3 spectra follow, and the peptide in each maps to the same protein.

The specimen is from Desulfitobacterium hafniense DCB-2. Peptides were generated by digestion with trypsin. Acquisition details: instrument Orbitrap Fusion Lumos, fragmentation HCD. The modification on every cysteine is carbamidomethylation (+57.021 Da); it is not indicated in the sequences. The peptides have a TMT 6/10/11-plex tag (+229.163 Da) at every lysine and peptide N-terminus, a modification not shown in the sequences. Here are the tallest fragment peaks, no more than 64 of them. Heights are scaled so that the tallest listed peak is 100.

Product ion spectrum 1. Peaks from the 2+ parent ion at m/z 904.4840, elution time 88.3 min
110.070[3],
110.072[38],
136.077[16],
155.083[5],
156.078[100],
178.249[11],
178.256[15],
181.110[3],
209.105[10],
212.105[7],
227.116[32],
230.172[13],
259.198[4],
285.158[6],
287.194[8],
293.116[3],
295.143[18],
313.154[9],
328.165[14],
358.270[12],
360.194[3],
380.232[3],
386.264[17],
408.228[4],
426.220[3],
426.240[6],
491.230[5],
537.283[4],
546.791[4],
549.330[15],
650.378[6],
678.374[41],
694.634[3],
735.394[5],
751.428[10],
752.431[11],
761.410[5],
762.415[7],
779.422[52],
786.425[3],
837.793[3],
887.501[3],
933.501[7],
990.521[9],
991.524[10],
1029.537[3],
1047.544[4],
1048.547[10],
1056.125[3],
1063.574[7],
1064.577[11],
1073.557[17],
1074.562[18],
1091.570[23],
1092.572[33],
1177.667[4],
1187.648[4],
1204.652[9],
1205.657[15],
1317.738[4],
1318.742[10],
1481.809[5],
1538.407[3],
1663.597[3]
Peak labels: {"156.078": "y1 +H", "227.116": "y2 +A", "328.165": "y3 +T", "491.230": "y4 +Y", "287.194": "b1 +G", "386.264": "b2 +V", "549.330": "b3 +Y", "678.374": "b4 +E", "779.422": "b5 +T", "933.501": "b7 +PG", "990.521": "b8 +G", "1091.570": "b9 +T", "1204.652": "b10 +I", "1317.738": "b11 +L", "209.105": "y2-H2O", "761.410": "b5-H2O", "1073.557": "b9-H2O", "259.198": "a1", "358.270": "a2", "650.378": "a4", "751.428": "a5", "1063.574": "a9", "155.083": "int PG", "212.105": "int PGG", "293.116": "int YE", "313.154": "int TPGG", "426.240": "int PGGTI", "110.072": "immonium H", "136.077": "immonium Y", "230.172": "tag ion", "991.524": "b8 13C", "1074.562": "b9-H2O 13C"}
Peptide call: GVYETPGGTILYTAH
Probability: 99%

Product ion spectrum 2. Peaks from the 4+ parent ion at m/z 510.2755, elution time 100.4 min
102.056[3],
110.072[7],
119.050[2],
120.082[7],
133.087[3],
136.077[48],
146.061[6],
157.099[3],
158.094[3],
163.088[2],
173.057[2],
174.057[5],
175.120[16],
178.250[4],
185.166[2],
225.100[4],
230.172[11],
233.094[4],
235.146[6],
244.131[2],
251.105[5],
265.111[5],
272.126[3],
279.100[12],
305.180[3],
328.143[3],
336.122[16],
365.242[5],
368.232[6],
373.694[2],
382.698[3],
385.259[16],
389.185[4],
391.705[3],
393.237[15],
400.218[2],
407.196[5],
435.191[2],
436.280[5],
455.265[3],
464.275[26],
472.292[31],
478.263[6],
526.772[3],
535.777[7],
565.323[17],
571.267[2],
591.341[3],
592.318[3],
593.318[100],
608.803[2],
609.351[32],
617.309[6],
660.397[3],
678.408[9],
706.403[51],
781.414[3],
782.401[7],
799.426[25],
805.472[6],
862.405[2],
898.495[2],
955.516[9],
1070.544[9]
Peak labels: {"175.120": "y1 +R", "385.259": "y3 +PL", "472.292": "y4 +S", "609.351": "y5 +H", "305.180": "y5^2+", "799.426": "y6 +W(kyn)", "400.218": "y6^2+", "898.495": "y7 +V", "955.516": "y8 +G", "478.263": "y8^2+", "1070.544": "y9 +D", "535.777": "y9^2+", "617.309": "y10^2+ +Y", "393.237": "b1 +Y", "464.275": "b2 +A", "593.318": "b3 +E", "706.403": "b4 +L", "805.472": "b5 +V", "158.094": "y1-NH3", "368.232": "y3-NH3", "455.265": "y4-NH3", "591.341": "y5-H2O", "781.414": "y6-H2O", "782.401": "y6-NH3", "391.705": "y6-NH3^2+", "526.772": "y9-H2O^2+", "365.242": "a1", "436.280": "a2", "565.323": "a3", "678.408": "a4", "157.099": "int GV", "173.057": "int DG", "225.100": "int HS", "251.105": "int YD-CO", "272.126": "int DGV", "279.100": "int YD", "328.143": "int W(kyn)H", "336.122": "int YDG", "435.191": "int VYDG", "102.056": "immonium E", "110.072": "immonium H", "136.077": "immonium Y", "230.172": "tag ion"}
Peptide call: YAELVYDGVW(kyn)HSPLR
Probability: 90%

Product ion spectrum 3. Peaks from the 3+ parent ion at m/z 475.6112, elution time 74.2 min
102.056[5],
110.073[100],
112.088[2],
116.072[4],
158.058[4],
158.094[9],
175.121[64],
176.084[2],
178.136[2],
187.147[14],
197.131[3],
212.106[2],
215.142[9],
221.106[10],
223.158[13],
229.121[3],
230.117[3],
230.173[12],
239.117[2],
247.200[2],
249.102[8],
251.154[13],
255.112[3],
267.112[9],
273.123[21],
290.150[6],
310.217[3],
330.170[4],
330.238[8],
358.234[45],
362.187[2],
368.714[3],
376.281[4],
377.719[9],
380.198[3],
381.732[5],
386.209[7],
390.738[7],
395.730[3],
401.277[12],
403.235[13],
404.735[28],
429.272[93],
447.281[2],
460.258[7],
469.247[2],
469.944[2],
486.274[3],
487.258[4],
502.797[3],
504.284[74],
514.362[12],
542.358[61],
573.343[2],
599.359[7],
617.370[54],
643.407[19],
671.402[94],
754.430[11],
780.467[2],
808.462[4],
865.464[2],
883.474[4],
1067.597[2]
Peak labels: {"175.121": "y1 +R", "290.150": "y2 +D", "403.235": "y3 +L", "504.284": "y4 +T", "617.370": "y5 +L", "754.430": "y6 +H", "377.719": "y6^2+", "883.474": "y7 +E", "1067.597": "y9 +AL", "358.234": "b1 +Q", "429.272": "b2 +A", "542.358": "b3 +L", "671.402": "b4 +E", "808.462": "b5 +H", "404.735": "b5^2+", "158.094": "y1-NH3", "273.123": "y2-NH3", "386.209": "y3-NH3", "486.274": "y4-H2O", "487.258": "y4-NH3", "599.359": "y5-H2O", "368.714": "y6-H2O^2+", "865.464": "y7-H2O", "395.730": "b5-H2O^2+", "502.797": "b7-H2O^2+", "330.238": "a1", "401.277": "a2", "514.362": "a3", "643.407": "a4", "780.467": "a5", "187.147": "int LT-CO", "197.131": "int LT-H2O", "215.142": "int LT", "223.158": "int HL-CO", "229.121": "int LD", "239.117": "int EH-CO", "249.102": "int EH-H2O", "251.154": "int HL", "267.112": "int EH", "330.170": "int TLD", "362.187": "int LEH-H2O", "380.198": "int LEH", "102.056": "immonium E", "110.073": "immonium H", "112.088": "immonium R-NH3", "230.173": "tag ion"}
Peptide call: QALEHLTLDR
Probability: 99%

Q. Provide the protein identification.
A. Argininosuccinate synthase (argG, B8FWX2).

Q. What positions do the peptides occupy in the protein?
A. GVYETPGGTILYTAH (269-283), QALEHLTLDR (284-293), YAELVYDGVWHSPLR (306-320).

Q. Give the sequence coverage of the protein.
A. 40/401 residues (10%).